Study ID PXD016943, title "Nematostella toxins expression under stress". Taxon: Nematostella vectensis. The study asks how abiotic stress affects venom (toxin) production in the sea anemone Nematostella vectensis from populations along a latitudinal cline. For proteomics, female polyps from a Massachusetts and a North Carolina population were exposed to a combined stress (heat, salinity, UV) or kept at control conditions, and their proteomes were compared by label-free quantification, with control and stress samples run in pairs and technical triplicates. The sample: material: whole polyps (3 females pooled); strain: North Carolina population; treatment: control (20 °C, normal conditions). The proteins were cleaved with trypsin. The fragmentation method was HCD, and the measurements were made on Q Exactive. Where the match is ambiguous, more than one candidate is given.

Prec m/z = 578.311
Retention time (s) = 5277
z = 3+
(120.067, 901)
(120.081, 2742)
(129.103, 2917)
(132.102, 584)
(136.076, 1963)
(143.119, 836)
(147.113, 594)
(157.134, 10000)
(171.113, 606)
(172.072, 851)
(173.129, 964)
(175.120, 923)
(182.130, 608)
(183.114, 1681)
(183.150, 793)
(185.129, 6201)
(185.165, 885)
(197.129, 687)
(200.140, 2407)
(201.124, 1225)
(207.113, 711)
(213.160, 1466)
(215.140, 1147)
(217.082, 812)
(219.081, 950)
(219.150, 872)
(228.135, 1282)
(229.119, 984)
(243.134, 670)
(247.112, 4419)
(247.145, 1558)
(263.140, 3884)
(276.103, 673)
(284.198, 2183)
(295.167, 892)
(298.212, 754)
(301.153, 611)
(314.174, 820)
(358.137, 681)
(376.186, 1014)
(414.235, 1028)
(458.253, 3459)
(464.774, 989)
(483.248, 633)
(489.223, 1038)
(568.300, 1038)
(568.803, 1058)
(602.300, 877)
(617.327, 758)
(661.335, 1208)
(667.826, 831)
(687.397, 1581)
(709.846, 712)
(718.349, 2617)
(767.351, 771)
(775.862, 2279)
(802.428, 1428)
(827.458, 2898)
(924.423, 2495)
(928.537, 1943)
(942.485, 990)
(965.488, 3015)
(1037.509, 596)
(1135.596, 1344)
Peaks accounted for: y1 +R at 175.120, y3 +PW at 458.253, y5 +TK at 687.397, y6 +D at 802.428, y7 +Y at 965.488, y7(2+) at 483.248, y9 +GI at 1135.596, y9(2+) at 568.300, y11(2+) +GE at 661.335, y12(2+) +N at 718.349, b2 +LA at 185.129, b3 +I at 298.212, y12-NH3(2+) at 709.846, a2 at 157.134, int(NGEG) at 358.137, imm. Y at 136.076, y9(2+) 13C at 568.803
Call: LAINGEGIYDTKPWR, 99%
Mods: none; Share of listed intensity explained: 38%; Protein's organism: Nematostella vectensis; Precursor neutral mass: 1731.911 Da; Order not shown by the fragments: L1-A2, G5-E6, G7-I8, T11-K12, P13-W14